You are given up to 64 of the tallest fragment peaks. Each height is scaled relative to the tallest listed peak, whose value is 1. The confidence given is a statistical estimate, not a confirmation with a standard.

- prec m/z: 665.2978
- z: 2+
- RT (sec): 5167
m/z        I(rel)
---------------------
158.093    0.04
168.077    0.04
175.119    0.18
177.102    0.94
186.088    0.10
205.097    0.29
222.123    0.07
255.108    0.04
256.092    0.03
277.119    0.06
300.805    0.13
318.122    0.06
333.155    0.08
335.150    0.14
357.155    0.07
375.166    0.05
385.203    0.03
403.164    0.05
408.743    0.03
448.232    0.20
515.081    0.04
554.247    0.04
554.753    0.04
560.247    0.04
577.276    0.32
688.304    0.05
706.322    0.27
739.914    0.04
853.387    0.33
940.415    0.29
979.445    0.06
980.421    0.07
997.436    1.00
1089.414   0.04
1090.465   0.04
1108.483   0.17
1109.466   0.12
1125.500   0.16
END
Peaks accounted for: 175.119 = y1 +R; 335.150 = y2 +C(cam); 448.232 = y3 +L; 577.276 = y4 +E; 706.322 = y5 +E; 853.387 = y6 +F; 940.415 = y7 +S; 997.436 = y8 +G; 1125.500 = y9 +Q; 205.097 = b2 +GF; 333.155 = b3 +Q; 158.093 = y1-NH3; 318.122 = y2-NH3; 560.247 = y4-NH3; 688.304 = y5-H2O; 980.421 = y8-NH3; 1108.483 = y9-NH3; 554.247 = y9-H2O++; 177.102 = a2; 186.088 = internal QG; 277.119 = internal FE; 403.164 = internal ELC(cam); 554.753 = y9-H2O++ M+1
Putative peptide: GFQGSFEELC(cam)R
Match probability: 0.99
Competing matches: none in contention
PTMs: carbamidomethylation on C10 | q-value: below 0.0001

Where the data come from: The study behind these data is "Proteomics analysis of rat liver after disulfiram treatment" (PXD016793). The sample was taken from Rattus norvegicus. Experimental condition: strain: Sprague-Dawley; material: liver; treatment: none (standard diet alone); dose: 0 mg/kg body weight; medium: standard diet; time: 12 weeks. The peptides come from proteins digested with trypsin. These are HCD spectra acquired on Q Exactive.